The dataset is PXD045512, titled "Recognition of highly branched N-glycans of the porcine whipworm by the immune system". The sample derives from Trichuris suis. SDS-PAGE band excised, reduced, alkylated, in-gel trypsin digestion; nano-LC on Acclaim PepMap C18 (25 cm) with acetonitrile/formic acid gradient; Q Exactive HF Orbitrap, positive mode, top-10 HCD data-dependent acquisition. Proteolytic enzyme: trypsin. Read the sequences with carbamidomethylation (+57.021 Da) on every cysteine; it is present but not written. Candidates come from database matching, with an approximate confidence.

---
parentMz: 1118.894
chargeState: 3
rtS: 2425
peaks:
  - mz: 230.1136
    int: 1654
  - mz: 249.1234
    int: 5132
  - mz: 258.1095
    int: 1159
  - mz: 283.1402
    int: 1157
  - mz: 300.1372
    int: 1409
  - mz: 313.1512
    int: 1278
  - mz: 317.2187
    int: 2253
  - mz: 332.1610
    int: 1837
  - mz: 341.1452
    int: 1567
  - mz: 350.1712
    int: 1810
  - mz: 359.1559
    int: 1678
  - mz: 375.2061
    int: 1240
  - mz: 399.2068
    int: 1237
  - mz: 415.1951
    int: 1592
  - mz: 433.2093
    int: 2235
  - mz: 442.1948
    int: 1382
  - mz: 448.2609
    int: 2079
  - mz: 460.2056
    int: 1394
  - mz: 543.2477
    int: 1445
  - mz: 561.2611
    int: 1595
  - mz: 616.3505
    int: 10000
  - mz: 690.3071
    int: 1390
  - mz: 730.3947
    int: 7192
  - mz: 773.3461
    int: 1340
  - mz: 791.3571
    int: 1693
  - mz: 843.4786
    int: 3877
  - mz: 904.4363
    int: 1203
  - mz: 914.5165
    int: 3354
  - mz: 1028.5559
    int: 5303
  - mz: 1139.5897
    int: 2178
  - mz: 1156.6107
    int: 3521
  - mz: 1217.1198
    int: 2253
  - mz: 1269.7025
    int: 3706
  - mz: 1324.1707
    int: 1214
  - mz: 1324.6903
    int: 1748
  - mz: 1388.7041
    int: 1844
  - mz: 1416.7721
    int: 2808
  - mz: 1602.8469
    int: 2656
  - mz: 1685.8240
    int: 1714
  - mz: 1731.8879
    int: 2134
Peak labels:
317.2187,y3 +VAK
448.2609,y4 +M
616.3505,y6 +PA
730.3947,y7 +N
843.4786,y8 +I
914.5165,y9 +A
1028.5559,y10 +N
1156.6107,y11 +Q
1269.7025,y12 +L
1416.7721,y13 +F
1602.8469,y14 +W
1731.8879,y15 +E
1217.1198,y22²⁺
1324.1707,y24²⁺ +TI
1388.7041,y25²⁺ +E
249.1234,b2 +TF
350.1712,b3 +T
1139.5897,y11-NH3
332.1610,b3-H2O
433.2093,b4-H2O
561.2611,b5-H2O
690.3071,b6-H2O
791.3571,b7-H2O
904.4363,b8-H2O
230.1136,internal TQ
258.1095,internal QE
283.1402,internal NPA
300.1372,internal PAM
341.1452,internal TQE-H2O
359.1559,internal TQE
399.2068,internal PAMV
460.2056,internal TTQE
Sequence: TFTTQETITNAESAKEWFLQNAINPAMVAK, 99%
Formula: C149H232N38O48S
Calculated mass: 3353.6602 Da
Cleavages seen: 17 of 29
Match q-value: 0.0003
Precursor neutral mass: 3353.660 Da
Order not fixed by the main ion series: T1-F2, T4-Q5, T7-I8, T9-K15, P25-A26, V28-K30